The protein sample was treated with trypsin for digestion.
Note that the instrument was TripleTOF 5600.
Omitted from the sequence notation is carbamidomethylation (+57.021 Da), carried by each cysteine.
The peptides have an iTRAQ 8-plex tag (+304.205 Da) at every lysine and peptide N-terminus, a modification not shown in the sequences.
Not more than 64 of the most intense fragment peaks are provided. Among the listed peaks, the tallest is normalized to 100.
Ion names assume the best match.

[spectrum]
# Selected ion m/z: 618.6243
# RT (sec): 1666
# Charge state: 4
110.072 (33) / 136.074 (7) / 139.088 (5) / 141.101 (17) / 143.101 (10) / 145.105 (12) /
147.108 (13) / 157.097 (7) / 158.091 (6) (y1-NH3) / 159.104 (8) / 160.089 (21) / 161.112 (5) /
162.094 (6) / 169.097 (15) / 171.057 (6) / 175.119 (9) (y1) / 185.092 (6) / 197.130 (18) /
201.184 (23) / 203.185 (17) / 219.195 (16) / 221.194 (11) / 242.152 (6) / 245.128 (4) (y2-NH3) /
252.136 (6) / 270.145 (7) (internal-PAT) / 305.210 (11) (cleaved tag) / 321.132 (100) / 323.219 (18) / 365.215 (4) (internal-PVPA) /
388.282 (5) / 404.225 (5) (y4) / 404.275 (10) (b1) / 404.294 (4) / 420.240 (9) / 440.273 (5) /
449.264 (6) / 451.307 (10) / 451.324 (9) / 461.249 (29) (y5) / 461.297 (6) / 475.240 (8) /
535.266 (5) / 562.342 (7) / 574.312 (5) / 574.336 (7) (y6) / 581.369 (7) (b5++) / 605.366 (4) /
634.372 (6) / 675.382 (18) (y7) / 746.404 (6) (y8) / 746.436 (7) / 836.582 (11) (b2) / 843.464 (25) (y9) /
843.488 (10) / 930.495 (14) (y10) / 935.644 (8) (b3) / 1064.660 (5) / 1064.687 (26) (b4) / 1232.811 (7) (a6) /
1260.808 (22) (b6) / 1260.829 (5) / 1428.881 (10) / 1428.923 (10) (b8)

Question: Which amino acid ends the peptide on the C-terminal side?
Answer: That is arginine (R).

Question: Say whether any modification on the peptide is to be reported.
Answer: Nope.

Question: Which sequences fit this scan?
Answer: VKVEPVPAISPATLGAASR (confidence 99%)

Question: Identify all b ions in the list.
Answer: b1, b2, b3, b4, b5, b6 and b8.

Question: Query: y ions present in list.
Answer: y1, y4, y5, y6, y7, y8, y9 and y10.

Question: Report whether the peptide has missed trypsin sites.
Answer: 1, after K2.